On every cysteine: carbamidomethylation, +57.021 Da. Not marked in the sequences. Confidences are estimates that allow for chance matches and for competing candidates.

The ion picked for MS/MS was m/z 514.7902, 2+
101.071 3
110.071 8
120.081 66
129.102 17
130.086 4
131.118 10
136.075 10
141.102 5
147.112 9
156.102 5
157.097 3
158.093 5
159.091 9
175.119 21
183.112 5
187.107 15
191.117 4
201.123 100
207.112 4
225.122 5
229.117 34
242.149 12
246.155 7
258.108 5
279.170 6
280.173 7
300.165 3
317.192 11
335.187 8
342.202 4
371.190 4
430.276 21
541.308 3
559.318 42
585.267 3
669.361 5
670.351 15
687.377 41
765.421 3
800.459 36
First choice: DILQELAAR (prob. 99%)
Modified residues: none
Elemental formula: C44H77N13O15
Calculated mass: 1027.5662 Da
Precursor error: -0.4 ppm
Explained intensity: 66%
Cleavages seen: 7 of 8
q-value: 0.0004
Precursor neutral mass: 1027.566 Da
Order taken from the database: D1-I2
Fragment matches: 101.071 Imm-Q, 158.093 y1-NH3, 175.119 y1, 201.123 a2, 229.117 b2, 242.149 internal LQ, 246.155 y2, 258.108 internal QE, 300.165 y3-NH3, 317.192 y3, 335.187 y6-H2O 2+, 342.202 b3, 371.190 internal LQE, 430.276 y4, 541.308 y5-H2O, 559.318 y5, 669.361 y6-H2O, 670.351 y6-NH3, 687.377 y6, 800.459 y7

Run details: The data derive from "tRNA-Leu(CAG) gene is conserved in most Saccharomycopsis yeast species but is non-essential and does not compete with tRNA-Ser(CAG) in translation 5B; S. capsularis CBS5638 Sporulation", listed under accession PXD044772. organism=Saccharomycopsis capsularis. The sample: strain: CBS5638; material: cells; treatment: sporulation; time: 24 days; medium: YM agar. Digest: trypsin. Run on Q Exactive. Fragment peaks have been charge-reduced to 1+ wherever their charge could be determined.